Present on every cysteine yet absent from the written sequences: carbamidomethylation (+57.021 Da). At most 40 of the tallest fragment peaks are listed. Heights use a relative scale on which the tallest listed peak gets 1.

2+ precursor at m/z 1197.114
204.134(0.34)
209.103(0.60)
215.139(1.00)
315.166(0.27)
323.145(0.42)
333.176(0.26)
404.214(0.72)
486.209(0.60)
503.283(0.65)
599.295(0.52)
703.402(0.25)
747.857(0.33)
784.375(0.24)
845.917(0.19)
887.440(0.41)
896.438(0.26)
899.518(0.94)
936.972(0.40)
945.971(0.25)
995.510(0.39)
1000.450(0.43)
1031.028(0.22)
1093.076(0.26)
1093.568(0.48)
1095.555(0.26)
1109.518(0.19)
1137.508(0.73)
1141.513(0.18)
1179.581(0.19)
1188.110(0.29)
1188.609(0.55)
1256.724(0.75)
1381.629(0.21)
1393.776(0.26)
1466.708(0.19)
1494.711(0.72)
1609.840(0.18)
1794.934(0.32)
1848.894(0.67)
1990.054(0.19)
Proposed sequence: AHNYLGQTDHPFLPVTVVAEGK
Probability: 0.99
Next best: none found
Theoretical neutral mass: 2392.2175 Da | Explained intensity: 86% | Organism: Nematostella vectensis | Neutral mass: 2392.213 Da | Order taken from the database: A1-H2, G6-Q7, T8-D9, P11-F12, P14-V15, G21-K22
Explained peaks:
m/z 204.134: y_2
m/z 333.176: y_3
m/z 404.214: y_4
m/z 503.283: y_5
m/z 703.402: y_7
m/z 899.518: y_9
m/z 1256.724: y_12
m/z 1393.776: y_13
m/z 1609.840: y_15
m/z 1794.934: y_17
m/z 1093.076: y_20++
m/z 209.103: b_2
m/z 323.145: b_3
m/z 486.209: b_4
m/z 599.295: b_5
m/z 784.375: b_7
m/z 1000.450: b_9
m/z 1137.508: b_10
m/z 1381.629: b_12
m/z 1494.711: b_13
m/z 747.857: b_13++
m/z 845.917: b_15++
m/z 896.438: b_16++
m/z 945.971: b_17++
m/z 995.510: b_18++
m/z 1031.028: b_19++
m/z 1095.555: b_20++
m/z 315.166: y_3-H2O
m/z 887.440: b_16-H2O++
m/z 936.972: b_17-H2O++
m/z 1109.518: a_10
m/z 1466.708: a_13
m/z 1188.110: precursor-H2O++
m/z 1188.609: precursor-NH3++
m/z 1093.568: y_20++ iso1

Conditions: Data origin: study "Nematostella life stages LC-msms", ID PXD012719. Organism of origin: Nematostella vectensis. Eggs dejellied with cysteine; lysis in 8 M urea/ammonium bicarbonate, DTT/iodoacetamide, trypsin digestion, C18 StageTip desalting; nanoUHPLC 180-min gradient on 50 cm PepMap C18, Q Exactive Plus, data-dependent top-15 HCD. For digestion, trypsin was used. The spectra were recorded with HCD fragmentation.